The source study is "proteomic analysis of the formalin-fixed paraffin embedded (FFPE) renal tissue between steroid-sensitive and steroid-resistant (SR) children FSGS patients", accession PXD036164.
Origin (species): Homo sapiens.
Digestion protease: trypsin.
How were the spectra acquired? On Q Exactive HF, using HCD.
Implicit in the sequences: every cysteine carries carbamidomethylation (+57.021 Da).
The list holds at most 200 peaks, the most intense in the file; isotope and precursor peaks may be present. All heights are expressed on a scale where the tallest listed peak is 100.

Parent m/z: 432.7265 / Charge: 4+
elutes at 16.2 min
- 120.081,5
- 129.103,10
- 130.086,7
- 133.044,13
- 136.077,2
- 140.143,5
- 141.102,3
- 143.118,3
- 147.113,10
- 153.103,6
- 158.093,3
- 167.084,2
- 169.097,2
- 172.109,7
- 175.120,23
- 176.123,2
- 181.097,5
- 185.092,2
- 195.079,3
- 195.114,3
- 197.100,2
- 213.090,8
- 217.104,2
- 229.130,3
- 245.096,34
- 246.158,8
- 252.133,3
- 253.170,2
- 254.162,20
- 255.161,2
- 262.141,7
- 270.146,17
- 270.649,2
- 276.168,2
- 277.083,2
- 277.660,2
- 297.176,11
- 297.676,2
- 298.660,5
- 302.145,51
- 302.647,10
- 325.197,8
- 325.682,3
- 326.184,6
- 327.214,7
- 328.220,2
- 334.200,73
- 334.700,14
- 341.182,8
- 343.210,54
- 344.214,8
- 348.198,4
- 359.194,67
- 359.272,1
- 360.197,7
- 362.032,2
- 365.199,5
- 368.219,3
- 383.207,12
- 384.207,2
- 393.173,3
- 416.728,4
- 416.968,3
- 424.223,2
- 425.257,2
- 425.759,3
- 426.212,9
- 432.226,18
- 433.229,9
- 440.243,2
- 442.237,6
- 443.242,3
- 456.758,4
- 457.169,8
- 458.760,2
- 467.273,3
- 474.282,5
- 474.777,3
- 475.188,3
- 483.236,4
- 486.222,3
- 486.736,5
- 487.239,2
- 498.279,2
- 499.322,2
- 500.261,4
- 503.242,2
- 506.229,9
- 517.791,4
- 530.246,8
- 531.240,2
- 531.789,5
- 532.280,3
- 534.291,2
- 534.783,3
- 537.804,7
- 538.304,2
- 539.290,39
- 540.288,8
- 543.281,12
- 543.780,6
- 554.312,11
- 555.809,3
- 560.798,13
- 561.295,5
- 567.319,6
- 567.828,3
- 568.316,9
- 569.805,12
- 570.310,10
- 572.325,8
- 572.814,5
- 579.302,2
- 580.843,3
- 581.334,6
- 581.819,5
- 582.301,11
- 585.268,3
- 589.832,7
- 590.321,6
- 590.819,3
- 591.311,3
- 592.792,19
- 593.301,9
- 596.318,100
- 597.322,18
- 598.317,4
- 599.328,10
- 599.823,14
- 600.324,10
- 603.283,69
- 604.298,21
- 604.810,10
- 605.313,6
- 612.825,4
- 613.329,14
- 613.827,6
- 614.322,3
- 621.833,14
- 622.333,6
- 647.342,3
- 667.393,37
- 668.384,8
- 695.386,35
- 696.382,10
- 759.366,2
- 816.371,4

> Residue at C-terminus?
Arginine, i.e. R.

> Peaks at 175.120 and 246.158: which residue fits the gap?
Observed 71.038, residue mass 71.037, matched to alanine (A).

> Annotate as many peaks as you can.
imm C(cam) 133.044
y1-NH3 158.093
y3++ 172.109
y1 175.120
y1 M+1 176.123
y2-NH3 229.130
y2 246.158
b2 254.162
y3-H2O 325.197
y3-NH3 326.184
y3 343.210
y3 M+1 344.214
b3-H2O 365.199
b3 383.207
b3 M+1 384.207
prec-CH4SO++++ 416.728
b7++ 456.758
y4-NH3 486.222
y8++ 486.736
y8++ M+1 487.239
y4 503.242
b4 530.246
y9++ 543.281
y9++ M+1 543.780
b9-H2O++ 560.798
b9-H2O++ M+1 561.295
b9++ 569.805
b9++ M+1 570.310
y10-NH3++ 591.311
y10++ 599.823
y10++ M+1 600.324
b10-NH3++ 604.810
b10-NH3++ M+1 605.313
b10++ 613.329
b10++ M+1 613.827
y7 816.371

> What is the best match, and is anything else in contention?
RPEM[Oxidation]LLRPESCPAR (confidence 99%)

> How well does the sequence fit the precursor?
With a calculated m/z of 432.7225, the error comes to +9.4 ppm.

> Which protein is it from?
Agrin (AGRN, O00468), residues 339 to 352.

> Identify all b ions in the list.
b2, b3, b4, b7, b9 and b10.

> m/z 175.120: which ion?
m/z: 175.120 | Ion: y1 | Description: the last residue (R), charge 1+